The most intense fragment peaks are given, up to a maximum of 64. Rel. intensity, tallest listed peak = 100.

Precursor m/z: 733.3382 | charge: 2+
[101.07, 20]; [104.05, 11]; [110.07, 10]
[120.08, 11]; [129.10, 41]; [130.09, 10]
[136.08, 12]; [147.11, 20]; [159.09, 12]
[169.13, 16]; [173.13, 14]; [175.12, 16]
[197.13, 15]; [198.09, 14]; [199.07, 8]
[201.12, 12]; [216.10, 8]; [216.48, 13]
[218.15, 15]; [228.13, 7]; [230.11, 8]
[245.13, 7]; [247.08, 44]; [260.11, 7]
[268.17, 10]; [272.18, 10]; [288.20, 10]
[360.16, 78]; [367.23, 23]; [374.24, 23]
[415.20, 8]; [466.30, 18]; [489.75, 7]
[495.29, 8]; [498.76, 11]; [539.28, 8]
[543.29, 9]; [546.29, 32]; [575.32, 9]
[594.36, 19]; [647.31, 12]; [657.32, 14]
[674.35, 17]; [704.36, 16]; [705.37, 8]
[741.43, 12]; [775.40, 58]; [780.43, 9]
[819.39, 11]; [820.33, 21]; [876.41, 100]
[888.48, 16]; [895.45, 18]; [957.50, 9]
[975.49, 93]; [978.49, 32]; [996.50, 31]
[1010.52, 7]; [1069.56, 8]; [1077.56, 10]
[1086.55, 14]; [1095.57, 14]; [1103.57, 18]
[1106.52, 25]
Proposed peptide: MDLMVGDEASELR, 99%
Modified residues: none
Error: +2.0 ppm
Explained intensity: 27%
Protein match: Isoform 2 of Actin-related protein 2 (ACTR2, P61160-2)
Position in protein: 58-70
Organism: Homo sapiens
Measured neutral mass: 1464.662 Da
Order taken from the database: M1-D2, M4-V5, A9-E11
Identified fragments:
175.12: y1
288.20: y2
575.32: y5
704.36: y6
819.39: y7
876.41: y8
1106.52: y10
247.08: b2
360.16: b3
104.05: imm(M)
Apparently also in the isolation window: VPVAVQGEDTVQSLTQGDGVAK (3+, m/z 733.38): y1 147.11, b2 197.13, y2 218.15, b4 367.23, y4 374.24, b5 466.30, y6 546.29, b6 594.36, y7 674.35, y8 775.40, b8 780.43, y9 888.48, b9 895.45, b10 996.50, b11 1095.57, y11 1103.57

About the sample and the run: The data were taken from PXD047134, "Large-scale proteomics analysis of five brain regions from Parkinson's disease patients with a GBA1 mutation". The sample was taken from Homo sapiens. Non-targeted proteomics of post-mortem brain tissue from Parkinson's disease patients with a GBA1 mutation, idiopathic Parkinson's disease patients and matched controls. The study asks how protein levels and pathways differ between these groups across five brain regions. Tissue lysed in 5% SDS, S-Trap digestion with trypsin, nanoUPLC C18 (T3 HSS) 150 min gradient, Q Exactive HFX, data-dependent acquisition Top20. Sample conditions: material: brain tissue; clinical group: idiopathic Parkinson's disease. Enzyme used for proteolysis: trypsin. Fragmentation technique: HCD.